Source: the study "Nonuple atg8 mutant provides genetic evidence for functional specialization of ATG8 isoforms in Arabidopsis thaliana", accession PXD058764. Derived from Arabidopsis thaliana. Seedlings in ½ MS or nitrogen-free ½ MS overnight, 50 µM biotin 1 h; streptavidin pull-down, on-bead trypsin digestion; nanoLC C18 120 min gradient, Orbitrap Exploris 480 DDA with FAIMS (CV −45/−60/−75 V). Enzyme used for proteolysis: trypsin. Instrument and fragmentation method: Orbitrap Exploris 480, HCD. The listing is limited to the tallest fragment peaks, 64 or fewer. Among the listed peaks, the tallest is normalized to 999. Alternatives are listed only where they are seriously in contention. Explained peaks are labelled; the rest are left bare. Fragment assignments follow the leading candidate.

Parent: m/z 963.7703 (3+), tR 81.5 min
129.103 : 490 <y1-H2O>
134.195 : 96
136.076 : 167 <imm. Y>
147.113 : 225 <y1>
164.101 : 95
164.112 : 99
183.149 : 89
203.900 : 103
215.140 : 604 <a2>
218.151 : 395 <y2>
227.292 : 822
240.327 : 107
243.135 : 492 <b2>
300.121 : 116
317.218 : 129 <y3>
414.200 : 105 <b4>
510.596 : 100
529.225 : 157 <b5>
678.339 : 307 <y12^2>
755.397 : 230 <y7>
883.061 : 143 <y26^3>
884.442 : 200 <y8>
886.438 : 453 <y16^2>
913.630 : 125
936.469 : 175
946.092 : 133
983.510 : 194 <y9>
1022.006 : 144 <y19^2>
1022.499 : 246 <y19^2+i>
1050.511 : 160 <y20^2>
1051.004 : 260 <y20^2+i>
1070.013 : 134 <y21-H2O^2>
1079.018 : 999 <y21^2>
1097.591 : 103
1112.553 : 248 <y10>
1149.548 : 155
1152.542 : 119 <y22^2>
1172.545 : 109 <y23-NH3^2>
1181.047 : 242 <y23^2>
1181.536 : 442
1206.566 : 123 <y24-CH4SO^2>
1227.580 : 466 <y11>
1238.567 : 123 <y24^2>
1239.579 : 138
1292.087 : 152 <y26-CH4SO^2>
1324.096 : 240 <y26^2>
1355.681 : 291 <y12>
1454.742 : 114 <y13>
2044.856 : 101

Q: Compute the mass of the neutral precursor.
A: 2888.289 Da, which is the difference m/z − 1.00728 multiplied by 3.

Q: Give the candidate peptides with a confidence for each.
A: LEGNDGM[Oxidation]GGGDVSETVKDEVESTYSVAK
Confidence: 99%